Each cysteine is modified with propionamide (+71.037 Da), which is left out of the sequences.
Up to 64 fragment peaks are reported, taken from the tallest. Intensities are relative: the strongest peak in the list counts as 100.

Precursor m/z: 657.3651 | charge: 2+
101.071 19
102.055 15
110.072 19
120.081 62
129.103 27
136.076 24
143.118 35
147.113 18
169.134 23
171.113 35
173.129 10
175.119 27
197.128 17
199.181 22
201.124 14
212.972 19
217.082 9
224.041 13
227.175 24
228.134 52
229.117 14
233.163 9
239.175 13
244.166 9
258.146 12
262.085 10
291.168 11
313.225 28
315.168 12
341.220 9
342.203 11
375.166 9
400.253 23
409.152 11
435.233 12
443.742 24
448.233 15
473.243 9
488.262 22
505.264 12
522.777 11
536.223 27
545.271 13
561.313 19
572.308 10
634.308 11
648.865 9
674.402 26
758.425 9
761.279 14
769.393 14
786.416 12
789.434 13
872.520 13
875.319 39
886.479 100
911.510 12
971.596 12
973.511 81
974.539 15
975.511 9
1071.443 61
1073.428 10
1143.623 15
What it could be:
- GLGLSPDLIVCR - confident, 99%
Modifications: only the fixed ones | Formula: C57H100N16O17S | Calculated monoisotopic mass: 1312.7173 Da | Cleavages seen: 9 of 11 | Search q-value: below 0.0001 | Source protein: CTP synthase 2 (CTPS2, Q1RMS2) | Residues the ladder does not order: G1-L2, V10-C11
Peak annotations:
ion	m/z
a2	143.118
b2	171.113
y1	175.119
b3	228.134
GLS internal	258.146
a4	313.225
b4	341.220
DLI internal	342.203
y7-NH3(2+)	435.233
y7(2+)	443.742
y3	448.233
y4	561.313
y10(2+)	572.308
parent-NH3(2+)	648.865
y5	674.402
y6	789.434
y7	886.479
y8	973.511
y10	1143.623

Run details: The sample derives from Bos taurus. Experimental condition: strain: German Holstein; material: kidney cortex and medulla; medium: total mixed ration, 15% crude protein. The protease here was trypsin. Spectra from Q Exactive HF.